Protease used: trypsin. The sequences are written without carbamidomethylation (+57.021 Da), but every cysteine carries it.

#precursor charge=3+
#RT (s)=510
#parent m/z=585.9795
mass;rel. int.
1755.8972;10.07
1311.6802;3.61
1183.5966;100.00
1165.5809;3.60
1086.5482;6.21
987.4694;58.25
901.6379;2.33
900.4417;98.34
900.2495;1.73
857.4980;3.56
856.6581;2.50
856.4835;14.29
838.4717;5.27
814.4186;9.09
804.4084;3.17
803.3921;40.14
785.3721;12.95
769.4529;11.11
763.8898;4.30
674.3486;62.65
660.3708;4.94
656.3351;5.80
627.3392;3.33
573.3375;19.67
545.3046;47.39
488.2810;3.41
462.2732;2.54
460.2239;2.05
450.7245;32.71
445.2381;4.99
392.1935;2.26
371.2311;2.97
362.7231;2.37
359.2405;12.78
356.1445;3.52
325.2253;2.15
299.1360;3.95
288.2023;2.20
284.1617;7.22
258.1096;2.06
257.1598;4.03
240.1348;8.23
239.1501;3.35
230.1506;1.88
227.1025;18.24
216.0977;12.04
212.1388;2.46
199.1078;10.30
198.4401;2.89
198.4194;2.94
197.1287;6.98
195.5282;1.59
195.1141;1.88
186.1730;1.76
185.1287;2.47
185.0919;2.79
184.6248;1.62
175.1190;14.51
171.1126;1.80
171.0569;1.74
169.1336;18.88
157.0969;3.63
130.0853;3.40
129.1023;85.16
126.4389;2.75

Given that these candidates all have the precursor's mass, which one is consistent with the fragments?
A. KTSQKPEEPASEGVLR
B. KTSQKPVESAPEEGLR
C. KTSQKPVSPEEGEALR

Candidate C. The b and y ions that match come to 11 for A, 12 for B and 20 for C.

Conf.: 99%
Fragment annotation:
157.0969,int SP-CO
169.1336,int PV-CO
175.1190,y1
185.0919,int SP
185.1287,int AL
197.1287,int PV
199.1078,int PE-CO
212.1388,b2-H2O
216.0977,int SQ
227.1025,int PE
230.1506,b2
257.1598,int QK
258.1096,int GEA
284.1617,int PVS
288.2023,y2
325.2253,int KPV
356.1445,int PEE
359.2405,y3
445.2381,b4
450.7245,y8²⁺
488.2810,y4
545.3046,y5
573.3375,b5
656.3351,y6-H2O
674.3486,y6
763.8898,y14²⁺
769.4529,b7
785.3721,y7-H2O
803.3921,y7
814.4186,y15²⁺
838.4717,b8-H2O
856.4835,b8
900.4417,y8
987.4694,y9
1086.5482,y10
1165.5809,y11-H2O
1183.5966,y11
1311.6802,y12